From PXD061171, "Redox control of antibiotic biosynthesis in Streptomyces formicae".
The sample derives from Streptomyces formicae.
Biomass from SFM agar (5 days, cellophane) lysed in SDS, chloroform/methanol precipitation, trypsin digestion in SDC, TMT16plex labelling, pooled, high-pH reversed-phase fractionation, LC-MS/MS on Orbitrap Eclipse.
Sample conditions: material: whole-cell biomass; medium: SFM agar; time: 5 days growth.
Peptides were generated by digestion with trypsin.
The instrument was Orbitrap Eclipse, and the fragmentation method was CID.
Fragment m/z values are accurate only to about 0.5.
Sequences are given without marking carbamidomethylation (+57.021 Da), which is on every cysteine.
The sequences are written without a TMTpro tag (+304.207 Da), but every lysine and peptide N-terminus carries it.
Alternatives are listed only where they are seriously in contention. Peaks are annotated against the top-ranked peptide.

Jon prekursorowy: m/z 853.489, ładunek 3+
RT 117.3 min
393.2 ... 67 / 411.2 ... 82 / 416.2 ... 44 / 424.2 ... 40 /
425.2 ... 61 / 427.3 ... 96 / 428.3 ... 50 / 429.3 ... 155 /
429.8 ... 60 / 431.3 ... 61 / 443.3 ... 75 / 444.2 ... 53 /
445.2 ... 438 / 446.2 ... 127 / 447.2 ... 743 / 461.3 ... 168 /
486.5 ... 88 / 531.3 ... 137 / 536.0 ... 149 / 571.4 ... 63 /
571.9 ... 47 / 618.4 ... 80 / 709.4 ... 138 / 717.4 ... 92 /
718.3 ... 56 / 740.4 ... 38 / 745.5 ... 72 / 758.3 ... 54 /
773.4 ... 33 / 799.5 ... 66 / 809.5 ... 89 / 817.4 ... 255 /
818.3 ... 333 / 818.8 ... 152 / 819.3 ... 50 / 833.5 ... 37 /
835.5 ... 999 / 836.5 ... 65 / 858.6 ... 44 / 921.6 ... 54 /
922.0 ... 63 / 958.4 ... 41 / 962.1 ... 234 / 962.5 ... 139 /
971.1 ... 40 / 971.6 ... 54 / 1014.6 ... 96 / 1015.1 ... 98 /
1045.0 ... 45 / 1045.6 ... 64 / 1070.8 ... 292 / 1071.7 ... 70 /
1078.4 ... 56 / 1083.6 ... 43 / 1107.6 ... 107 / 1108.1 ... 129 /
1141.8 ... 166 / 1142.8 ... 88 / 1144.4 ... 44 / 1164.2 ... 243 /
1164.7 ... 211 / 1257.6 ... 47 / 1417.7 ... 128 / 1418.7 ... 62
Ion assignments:
818.3 y8
1070.8 b7
1164.2 b19^2
962.1 b15-18^2
1141.8 b8
536.0 b7^2
709.4 y13^2
531.3 y5
1417.7 y13
1107.6 b18^2
1014.6 b16^2
717.4 y7
1142.8 b8 M+1
486.5 b6^2
618.4 y6
745.5 b4
1071.7 b7 M+1
1418.7 y13 M+1
718.3 y7 M+1
921.6 b14^2
971.6 b6
858.6 b5
416.2 y4
971.1 b15^2
Putative peptide: VLDILLVAPELEMTVSDALGR 0.99
Formula: C108[13C]7H197N25[15N]2O35S; Intensity explained: 36%; Source protein: Uncharacterized protein (KY5_3641c, A0A291QAE1); Location: 261-281; Neutral mass: 2557.445 Da; Residues the ladder does not order: V1-I4, P9-M13, G20-R21